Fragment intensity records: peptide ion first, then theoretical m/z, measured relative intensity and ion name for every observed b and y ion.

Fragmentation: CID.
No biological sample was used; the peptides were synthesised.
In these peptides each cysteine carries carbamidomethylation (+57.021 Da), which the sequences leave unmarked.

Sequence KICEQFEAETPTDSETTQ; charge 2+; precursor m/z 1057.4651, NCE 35
402.2169 (1) <b3> / 531.2595 (2) <b4> / 565.2464 (4) <y5> / 659.3181 (3) <b5> / 680.2733 (2) <y6> / 781.3210 (2) <y7> / 806.3865 (9) <b6> / 818.8616 (1) <b14 2+>
878.3738 (99) <y8> / 883.3829 (2) <b15 2+> / 933.9067 (6) <b16 2+> / 935.4291 (66) <b7> / 979.4214 (69) <y9> / 984.4306 (24) <b17 2+> / 1006.4662 (27) <b8> / 1108.4641 (14) <y10>
1135.5088 (77) <b9> / 1179.5012 (22) <y11> / 1236.5565 (100) <b10> / 1308.5437 (9) <y12> / 1333.6093 (1) <b11> / 1434.6570 (5) <b12> / 1455.6122 (5) <y13> / 1549.6840 (10) <b13>
1583.6708 (2) <y14> / 1636.7159 (3) <b14> / 1712.7134 (1) <y15> / 1765.7585 (10) <b15> / 1866.8062 (3) <b16> / 1872.7440 (2) <y16> / 1967.8539 (1) <b17>

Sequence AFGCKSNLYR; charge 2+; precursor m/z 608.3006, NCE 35
175.1190 (2) <y1> / 219.1128 (8) <b2> / 276.1343 (3) <b3> / 338.1823 (9) <y2> / 390.7218 (5) <y6 2+> / 436.1649 (9) <b4> / 451.2664 (5) <y3> / 470.7371 (20) <y7 2+>
499.2478 (100) <y8 2+> / 564.2599 (8) <b5> / 565.3093 (18) <y4> / 572.7820 (45) <y9 2+> / 651.2919 (4) <b6> / 652.3413 (79) <y5> / 765.3348 (4) <b7> / 780.4363 (37) <y6>
878.4189 (7) <b8> / 940.4669 (9) <y7> / 997.4884 (32) <y8> / 1041.4822 (9) <b9>

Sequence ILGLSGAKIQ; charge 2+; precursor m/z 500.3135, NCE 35
227.1754 (25) <b2> / 284.1969 (25) <b3> / 397.2809 (25) <b4> / 443.7715 (8) <y9 2+> / 484.3130 (25) <b5> / 516.3140 (42) <y5> / 603.3461 (100) <y6> / 612.3715 (17) <b7>
773.4516 (75) <y8> / 853.5505 (25) <b9>

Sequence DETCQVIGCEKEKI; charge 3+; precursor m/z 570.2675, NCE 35
245.0768 (12) <b2> / 346.1245 (3) <b3> / 403.7075 (2) <y6 2+> / 432.2182 (23) <y7 2+> / 488.7602 (21) <y8 2+> / 506.1552 (1) <b4> / 517.3344 (2) <y4> / 538.2944 (8) <y9 2+>
602.3237 (10) <y10 2+> / 634.2137 (2) <b5> / 646.3770 (2) <y5> / 682.3391 (42) <y11 2+> / 725.3029 (6) <b12 2+> / 732.8629 (82) <y12 2+> / 733.2821 (100) <b6> / 789.3503 (9) <b13 2+>
846.3662 (2) <b7> / 863.4291 (4) <y7>

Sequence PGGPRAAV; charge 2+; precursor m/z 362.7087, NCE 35
118.0863 (9) <y1> / 155.0815 (21) <b2> / 189.1234 (3) <y2> / 212.1030 (10) <b3> / 233.1321 (9) <b5 2+> / 260.1605 (2) <y3> / 268.6506 (6) <b6 2+> / 285.6715 (3) <y6 2+>
304.1692 (92) <b7 2+> / 314.1823 (1) <y7 2+> / 416.2616 (2) <y4> / 465.2568 (5) <b5> / 513.3143 (16) <y5> / 536.2939 (6) <b6> / 570.3358 (59) <y6> / 607.3311 (36) <b7>
627.3573 (100) <y7>

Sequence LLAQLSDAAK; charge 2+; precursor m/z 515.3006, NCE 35
218.1499 (2) <y2> / 227.1754 (31) <b2> / 246.1266 (3) <y5 2+> / 289.1870 (3) <y3> / 298.2125 (9) <b3> / 366.6980 (2) <y7 2+> / 402.2165 (14) <y8 2+> / 404.2140 (8) <y4>
426.2711 (10) <b4> / 458.7585 (7) <y9 2+> / 491.2460 (29) <y5> / 539.3552 (8) <b5> / 604.3301 (28) <y6> / 626.3872 (3) <b6> / 732.3887 (20) <y7> / 741.4141 (3) <b7>
803.4258 (100) <y8> / 883.4883 (6) <b9> / 916.5098 (4) <y9>

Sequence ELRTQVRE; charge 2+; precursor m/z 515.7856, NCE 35
304.1616 (2) <y2> / 394.7223 (2) <y6 2+> / 399.2350 (2) <b3> / 403.2299 (2) <y3> / 442.2591 (21) <b7 2+> / 451.2643 (100) <y7 2+> / 531.2885 (2) <y4> / 628.3413 (1) <b5>
632.3362 (5) <y5> / 727.4097 (3) <b6>

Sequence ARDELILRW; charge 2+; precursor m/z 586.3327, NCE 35
205.0972 (28) <y1> / 228.1455 (17) <b2> / 343.1725 (39) <b3> / 361.1983 (11) <y2> / 472.2150 (50) <b4> / 472.7636 (11) <y7 2+> / 474.2823 (22) <y3> / 484.2878 (100) <b8 2+>
550.8142 (6) <y8 2+> / 698.3832 (50) <b6> / 700.4504 (50) <y5> / 811.4672 (44) <b7> / 829.4930 (50) <y6> / 944.5200 (50) <y7> / 967.5684 (78) <b8>

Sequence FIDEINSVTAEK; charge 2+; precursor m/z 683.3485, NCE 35
261.1598 (12) <b2> / 276.1554 (2) <y2> / 347.1925 (6) <y3> / 376.1867 (9) <b3> / 448.2402 (23) <y4> / 505.2293 (19) <b4> / 547.3086 (7) <y5> / 553.2722 (2) <y10 2+>
609.8143 (3) <y11 2+> / 618.3134 (17) <b5> / 634.3406 (16) <y6> / 732.3563 (6) <b6> / 748.3835 (62) <y7> / 819.3883 (2) <b7> / 861.4677 (29) <y8> / 918.4567 (8) <b8>
990.5102 (17) <y9> / 1019.5044 (4) <b9> / 1090.5415 (2) <b10> / 1105.5371 (100) <y10> / 1218.6212 (1) <y11> / 1219.5841 (5) <b11>

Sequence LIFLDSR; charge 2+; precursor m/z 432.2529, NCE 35
227.1754 (28) <b2> / 262.1510 (6) <y2> / 319.1689 (5) <y5 2+> / 374.2438 (7) <b3> / 375.7109 (4) <y6 2+> / 377.1779 (7) <y3> / 487.3279 (3) <b4> / 490.2620 (9) <y4>
602.3548 (4) <b5> / 637.3304 (100) <y5> / 750.4145 (1) <y6>

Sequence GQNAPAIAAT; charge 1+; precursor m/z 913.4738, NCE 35
371.1674 (2) <b4> / 468.2201 (2) <b5> / 539.2573 (6) <b6> / 543.3137 (51) <y6> / 614.3508 (9) <y7> / 652.3413 (71) <b7> / 723.3784 (84) <b8> / 728.3937 (11) <y8>
794.4155 (100) <b9> / 856.4523 (4) <y9>